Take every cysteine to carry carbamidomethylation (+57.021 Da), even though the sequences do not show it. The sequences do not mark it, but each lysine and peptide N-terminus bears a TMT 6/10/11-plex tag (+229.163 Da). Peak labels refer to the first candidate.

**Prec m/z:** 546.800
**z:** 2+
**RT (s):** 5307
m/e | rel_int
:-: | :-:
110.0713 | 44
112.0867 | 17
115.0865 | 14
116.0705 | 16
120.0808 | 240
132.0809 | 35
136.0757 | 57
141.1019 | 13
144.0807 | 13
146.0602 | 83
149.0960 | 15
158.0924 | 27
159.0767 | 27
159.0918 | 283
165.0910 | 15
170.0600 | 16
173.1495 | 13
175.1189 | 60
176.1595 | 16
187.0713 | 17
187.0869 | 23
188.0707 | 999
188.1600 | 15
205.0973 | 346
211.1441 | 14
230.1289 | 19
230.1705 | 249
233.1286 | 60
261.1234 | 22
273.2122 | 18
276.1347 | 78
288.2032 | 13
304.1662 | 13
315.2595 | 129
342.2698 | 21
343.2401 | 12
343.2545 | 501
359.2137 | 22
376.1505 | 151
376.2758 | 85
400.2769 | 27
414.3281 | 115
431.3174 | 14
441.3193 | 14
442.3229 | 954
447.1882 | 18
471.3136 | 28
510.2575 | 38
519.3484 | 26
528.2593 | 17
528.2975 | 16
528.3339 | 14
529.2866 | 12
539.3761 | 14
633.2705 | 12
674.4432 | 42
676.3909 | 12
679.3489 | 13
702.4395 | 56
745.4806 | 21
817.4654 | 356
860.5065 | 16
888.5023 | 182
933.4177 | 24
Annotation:
| m/z | ion |
|---|---|
| 205.10 | y1 +W |
| 276.13 | y2 +A |
| 343.25 | b1 +L |
| 442.32 | b2 +V |
| 539.38 | b3 +P |
| 702.44 | b4 +Y |
| 817.47 | b5 +D |
| 888.50 | b6 +A |
| 187.09 | y1-H2O |
| 633.27 | y5-H2O |
| 315.26 | a1 |
| 414.33 | a2 |
| 674.44 | a4 |
| 860.51 | a6 |
| 159.08 | internal-DA-CO |
| 187.07 | internal-DA |
| 233.13 | internal-PY-CO |
| 261.12 | internal-PY |
| 376.15 | internal-PYD |
| 447.19 | internal-PYDA |
| 136.08 | immonium Y |
| 159.09 | immonium W |
| 230.17 | whole tag |
Candidate: LVPYDAW (99%)
Modified residues: only the fixed ones; Molecular formula: C51[13C]4H78N9[15N]O13; Calculated monoisotopic mass: 1091.5854 Da; Explained intensity: 63%; Bond coverage: 6 of 6; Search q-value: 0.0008; Organism: Synechococcus sp.; Precursor neutral mass: 1091.585 Da; Termini: one end was not made by the enzyme; Order not fixed by the main ion series: none

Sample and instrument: The sample derives from Synechococcus elongatus PCC 7942 = FACHB-805. Sample details: strain: PCC 7942; time: dawn; extract: soluble supernatant fraction. Proteolytic enzyme: trypsin. MS/MS on Orbitrap Fusion Lumos, fragmentation by HCD.